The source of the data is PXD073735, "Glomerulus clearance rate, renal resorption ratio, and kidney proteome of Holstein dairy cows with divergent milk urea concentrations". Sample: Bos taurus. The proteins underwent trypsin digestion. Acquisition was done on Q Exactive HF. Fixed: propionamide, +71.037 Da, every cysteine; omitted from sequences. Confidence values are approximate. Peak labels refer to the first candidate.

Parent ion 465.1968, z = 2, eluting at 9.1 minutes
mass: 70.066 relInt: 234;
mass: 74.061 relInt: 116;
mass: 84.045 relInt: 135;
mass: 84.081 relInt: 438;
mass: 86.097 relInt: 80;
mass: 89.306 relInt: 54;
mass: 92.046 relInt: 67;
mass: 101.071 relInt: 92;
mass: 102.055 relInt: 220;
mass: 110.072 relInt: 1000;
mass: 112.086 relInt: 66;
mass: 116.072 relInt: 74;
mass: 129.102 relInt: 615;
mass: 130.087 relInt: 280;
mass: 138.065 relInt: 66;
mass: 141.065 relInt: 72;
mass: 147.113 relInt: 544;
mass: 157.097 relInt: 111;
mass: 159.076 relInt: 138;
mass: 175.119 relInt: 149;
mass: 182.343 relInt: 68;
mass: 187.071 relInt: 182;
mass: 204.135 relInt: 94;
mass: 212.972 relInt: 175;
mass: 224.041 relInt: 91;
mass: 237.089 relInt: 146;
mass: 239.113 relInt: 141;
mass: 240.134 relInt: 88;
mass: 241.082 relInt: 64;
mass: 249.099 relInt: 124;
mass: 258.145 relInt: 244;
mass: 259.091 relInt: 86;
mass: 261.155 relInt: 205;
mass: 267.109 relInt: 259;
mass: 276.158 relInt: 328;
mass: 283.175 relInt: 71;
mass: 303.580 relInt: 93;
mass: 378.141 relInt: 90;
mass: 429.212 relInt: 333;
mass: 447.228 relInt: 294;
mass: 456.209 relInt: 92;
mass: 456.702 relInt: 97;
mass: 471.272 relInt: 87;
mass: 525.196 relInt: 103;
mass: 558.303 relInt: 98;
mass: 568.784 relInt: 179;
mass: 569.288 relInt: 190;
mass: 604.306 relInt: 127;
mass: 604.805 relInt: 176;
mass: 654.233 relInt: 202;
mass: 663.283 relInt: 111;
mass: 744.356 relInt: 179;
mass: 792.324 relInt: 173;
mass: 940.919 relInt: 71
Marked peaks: 147.11 y1 +K | 276.16 y2 +E | 663.28 y5 +EEE | 792.32 y6 +E | 267.11 b2 +HE | 525.20 b4 +EE | 654.23 b5 +E | 129.10 y1-H2O | 130.09 y1-NH3 | 258.15 y2-H2O | 249.10 b2-H2O | 378.14 b3-H2O | 239.11 a2 | 84.05 E-H2O immonium | 84.08 K-NH3 immonium | 102.06 E immonium | 110.07 H immonium
Candidate peptides:
1) HEEEEEK: firm
Modified residues: none
Chemical formula: C37H56N10O18
Precursor error: +1.8 ppm
Species: Bos taurus
Observed mass: 928.379 Da
Peptide ends: one end was not made by the enzyme
Order taken from the database: none